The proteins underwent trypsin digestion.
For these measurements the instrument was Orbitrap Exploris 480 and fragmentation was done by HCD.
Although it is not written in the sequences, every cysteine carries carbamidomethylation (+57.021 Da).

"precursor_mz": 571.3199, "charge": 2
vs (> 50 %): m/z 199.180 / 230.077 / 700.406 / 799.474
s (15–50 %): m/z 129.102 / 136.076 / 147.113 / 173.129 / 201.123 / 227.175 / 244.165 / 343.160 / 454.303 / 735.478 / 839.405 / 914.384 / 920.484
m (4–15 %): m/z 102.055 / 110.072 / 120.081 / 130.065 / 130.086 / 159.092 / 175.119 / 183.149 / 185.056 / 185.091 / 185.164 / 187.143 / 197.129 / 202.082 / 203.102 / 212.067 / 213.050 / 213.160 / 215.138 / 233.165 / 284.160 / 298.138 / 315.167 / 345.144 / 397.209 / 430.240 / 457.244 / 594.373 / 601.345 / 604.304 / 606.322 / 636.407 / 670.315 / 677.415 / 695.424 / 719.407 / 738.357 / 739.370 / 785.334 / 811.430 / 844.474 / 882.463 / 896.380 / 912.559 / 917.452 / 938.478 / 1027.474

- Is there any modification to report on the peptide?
  Reportable modification: yes; oxidation on M6.

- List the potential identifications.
  DNIVVM[Oxidation]PLPK, 99%

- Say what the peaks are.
  147.113 y1, 244.165 y2, 454.303 y4, 700.406 y6, 799.474 y7, 912.559 y8, 230.077 b2, 343.160 b3, 129.102 y1-H2O, 130.086 y1-NH3, 636.407 y6-CH4SO, 735.478 y7-CH4SO, 212.067 b2-H2O, 213.050 b2-NH3, 202.082 a2, 315.167 a3
Apparently also in the isolation window: IRVPQTVSNLTFGGPK/3 at m/z 571.99, with 594.373 b5, 606.322 y6, 695.424 b6, 719.407 y7, 920.484 y9